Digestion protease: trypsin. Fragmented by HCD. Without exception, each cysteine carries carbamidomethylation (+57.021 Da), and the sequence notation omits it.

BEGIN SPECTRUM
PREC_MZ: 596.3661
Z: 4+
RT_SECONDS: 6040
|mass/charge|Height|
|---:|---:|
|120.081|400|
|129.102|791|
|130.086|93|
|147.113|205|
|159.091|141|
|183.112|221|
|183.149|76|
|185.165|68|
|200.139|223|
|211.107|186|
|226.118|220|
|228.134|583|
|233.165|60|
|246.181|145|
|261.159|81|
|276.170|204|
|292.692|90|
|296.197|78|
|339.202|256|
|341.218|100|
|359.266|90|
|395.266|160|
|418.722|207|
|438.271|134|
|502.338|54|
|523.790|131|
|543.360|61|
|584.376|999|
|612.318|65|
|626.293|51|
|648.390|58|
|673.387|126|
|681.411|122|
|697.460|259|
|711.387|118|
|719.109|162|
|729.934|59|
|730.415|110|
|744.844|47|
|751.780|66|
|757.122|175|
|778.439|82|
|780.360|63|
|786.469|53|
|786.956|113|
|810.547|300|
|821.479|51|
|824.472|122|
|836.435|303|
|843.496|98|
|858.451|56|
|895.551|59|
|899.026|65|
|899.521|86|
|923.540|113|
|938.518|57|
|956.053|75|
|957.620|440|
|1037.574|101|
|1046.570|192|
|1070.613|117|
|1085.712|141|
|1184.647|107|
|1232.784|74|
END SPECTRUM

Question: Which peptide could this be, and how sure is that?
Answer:
* LNLVQRNVNVFKFIIPQIVK (99%)

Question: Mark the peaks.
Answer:
  120.081 Imm-F
  129.102 y(1)-18
  130.086 y(1)-17
  147.113 y(1)
  200.139 a(2)
  211.107 b(2)-17
  226.118 internal-PQ
  228.134 b(2)
  233.165 internal-FI-28
  246.181 y(2)
  261.159 internal-FI
  276.170 internal-FK
  292.692 y(5)^2
  339.202 internal-IPQ
  341.218 b(3)
  359.266 y(3)
  438.271 internal-PQIV
  502.338 internal-KFII
  543.360 y(9)^2
  584.376 y(5)
  648.390 y(16)^3
  681.411 y(17)^3
  697.460 y(6)
  719.109 y(18)^3
  757.122 y(19)^3
  778.439 b(13)-17^2
  786.956 b(13)^2
  810.547 y(7)
  843.496 b(14)^2
  957.620 y(8)
  1085.712 y(9)
  1232.784 y(10)

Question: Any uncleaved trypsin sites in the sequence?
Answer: 2: after R6 and K12.

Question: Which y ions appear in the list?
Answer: y1, y2, y3, y5, y6, y7, y8, y9, y10, y16, y17, y18 and y19.

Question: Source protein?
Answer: L-lactate dehydrogenase B chain (LDHB, P07195), residues 108 to 127.

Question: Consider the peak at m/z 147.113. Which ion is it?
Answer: The peak at m/z 147.113 is assigned to y(1), which represents the last residue (K), charge 1+.